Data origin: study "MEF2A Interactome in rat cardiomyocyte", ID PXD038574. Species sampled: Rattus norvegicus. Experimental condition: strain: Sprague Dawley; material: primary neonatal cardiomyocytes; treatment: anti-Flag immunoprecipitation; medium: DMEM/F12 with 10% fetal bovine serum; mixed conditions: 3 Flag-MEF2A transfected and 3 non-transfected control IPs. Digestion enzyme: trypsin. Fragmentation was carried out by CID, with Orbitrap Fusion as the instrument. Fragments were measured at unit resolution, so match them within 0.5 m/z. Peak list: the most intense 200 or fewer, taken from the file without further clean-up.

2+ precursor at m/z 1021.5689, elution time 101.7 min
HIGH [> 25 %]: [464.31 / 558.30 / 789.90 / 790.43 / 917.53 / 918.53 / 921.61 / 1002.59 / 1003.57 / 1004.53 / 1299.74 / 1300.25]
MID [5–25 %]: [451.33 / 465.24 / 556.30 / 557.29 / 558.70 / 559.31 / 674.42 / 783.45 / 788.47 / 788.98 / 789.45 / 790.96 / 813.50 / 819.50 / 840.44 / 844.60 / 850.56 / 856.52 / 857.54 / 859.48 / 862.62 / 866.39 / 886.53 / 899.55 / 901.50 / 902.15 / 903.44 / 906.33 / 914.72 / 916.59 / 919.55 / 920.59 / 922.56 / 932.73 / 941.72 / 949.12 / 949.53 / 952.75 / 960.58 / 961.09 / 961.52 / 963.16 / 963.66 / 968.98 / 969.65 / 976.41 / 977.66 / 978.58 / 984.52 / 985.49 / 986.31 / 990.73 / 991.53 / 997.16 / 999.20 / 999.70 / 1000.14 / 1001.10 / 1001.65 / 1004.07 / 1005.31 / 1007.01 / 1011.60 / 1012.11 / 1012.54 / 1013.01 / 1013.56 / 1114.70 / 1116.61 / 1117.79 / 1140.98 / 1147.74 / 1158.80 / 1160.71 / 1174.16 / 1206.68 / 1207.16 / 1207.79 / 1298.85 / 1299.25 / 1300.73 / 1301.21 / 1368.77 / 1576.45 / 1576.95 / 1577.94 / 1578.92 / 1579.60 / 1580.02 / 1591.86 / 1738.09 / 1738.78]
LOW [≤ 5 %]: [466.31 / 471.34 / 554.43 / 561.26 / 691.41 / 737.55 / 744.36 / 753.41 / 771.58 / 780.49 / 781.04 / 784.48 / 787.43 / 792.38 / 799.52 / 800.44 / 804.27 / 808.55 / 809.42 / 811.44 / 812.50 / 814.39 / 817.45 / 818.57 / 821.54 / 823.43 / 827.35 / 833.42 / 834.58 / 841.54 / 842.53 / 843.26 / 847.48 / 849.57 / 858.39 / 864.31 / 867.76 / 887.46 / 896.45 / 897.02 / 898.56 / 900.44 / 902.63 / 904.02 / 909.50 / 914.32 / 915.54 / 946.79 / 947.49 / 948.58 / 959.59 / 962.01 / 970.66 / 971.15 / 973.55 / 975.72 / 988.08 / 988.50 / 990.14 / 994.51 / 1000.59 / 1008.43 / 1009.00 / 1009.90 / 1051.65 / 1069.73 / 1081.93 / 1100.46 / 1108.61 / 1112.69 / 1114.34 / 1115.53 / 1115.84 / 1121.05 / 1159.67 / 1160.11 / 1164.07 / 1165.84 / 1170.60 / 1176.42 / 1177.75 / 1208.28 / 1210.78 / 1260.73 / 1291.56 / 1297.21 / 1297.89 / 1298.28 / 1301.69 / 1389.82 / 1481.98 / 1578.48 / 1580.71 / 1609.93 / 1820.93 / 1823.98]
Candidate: [iTRAQ8plex]-QQLGTSVELEMAK[iTRAQ8plex]
Confidence: 0.90
Could also be: none found
Modified residues: an iTRAQ 8-plex tag on the N-terminus and an iTRAQ 8-plex tag on K13
Elemental formula: C74[13C]14H152N22[15N]2O28S
Theoretical neutral mass: 2041.1339 Da
Intensity explained: 3%
Bonds covered: 7 of 12
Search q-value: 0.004
Taxon: Rattus norvegicus
Labelled peaks:
* 1368.77 = y10
* 1012.54 = prec-H2O++
* 901.50 = b6-H2O
* 1147.74 = b8
* 674.42 = b3
* 451.33 = y1
* 1389.82 = b10
* 1260.73 = b9
* 561.26 = b2
* 1609.93 = y12